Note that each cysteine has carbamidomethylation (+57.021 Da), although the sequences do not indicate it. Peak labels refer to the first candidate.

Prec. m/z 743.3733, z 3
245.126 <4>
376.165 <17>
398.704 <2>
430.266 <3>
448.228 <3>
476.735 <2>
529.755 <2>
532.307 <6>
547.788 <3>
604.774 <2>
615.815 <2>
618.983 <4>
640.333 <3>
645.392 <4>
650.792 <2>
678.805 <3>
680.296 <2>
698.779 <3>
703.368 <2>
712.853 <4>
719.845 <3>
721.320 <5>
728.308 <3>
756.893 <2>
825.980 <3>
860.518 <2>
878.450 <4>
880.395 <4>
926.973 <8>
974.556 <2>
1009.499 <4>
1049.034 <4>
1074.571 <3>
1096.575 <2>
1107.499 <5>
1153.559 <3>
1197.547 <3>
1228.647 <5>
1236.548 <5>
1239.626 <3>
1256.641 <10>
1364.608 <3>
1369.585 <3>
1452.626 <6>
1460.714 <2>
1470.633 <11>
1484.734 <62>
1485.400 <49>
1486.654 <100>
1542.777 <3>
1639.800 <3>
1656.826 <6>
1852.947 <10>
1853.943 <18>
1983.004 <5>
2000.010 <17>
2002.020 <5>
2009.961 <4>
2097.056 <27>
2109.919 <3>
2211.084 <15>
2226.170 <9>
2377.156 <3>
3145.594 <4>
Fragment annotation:
mz,ion
532.307,y5
645.392,y6
430.266,y8^2+
974.556,y9
703.368,y14^2+
1542.777,y15
1656.826,y16
878.450,y17^2+
1852.947,y18
926.973,y18^2+
2000.010,y19
2097.056,y20
1049.034,y20^2+
376.165,b3
1369.585,b13
1470.633,b14
1639.800,y16-NH3
1983.004,y19-NH3
1107.499,b11-H2O
1236.548,b12-H2O
1452.626,b14-H2O
448.228,internal PVNH
1853.943,y18 isotope
Ranked matches:
1. MPFPVNHGASSEDTLLKDAAK, probability 99%
Modifications: none; Molecular formula: C97H154N26O32S; Mass error: +1.7 ppm; Protein match: Ubiquitin carboxyl-terminal hydrolase isozyme L1 (UCHL1, P09936); Observed mass: 2227.098 Da; Stretches of unproven order: G8-E12, K17-K21

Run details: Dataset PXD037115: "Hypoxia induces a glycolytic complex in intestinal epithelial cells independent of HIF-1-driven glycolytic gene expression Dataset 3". Material from Homo sapiens was analysed. Recorded for this sample: strain: Caco-2; material: cells. For digestion, trypsin was used. The spectra were recorded on Q Exactive. Fragment m/z values are singly charged equivalents where a charge could be assigned, and as recorded otherwise.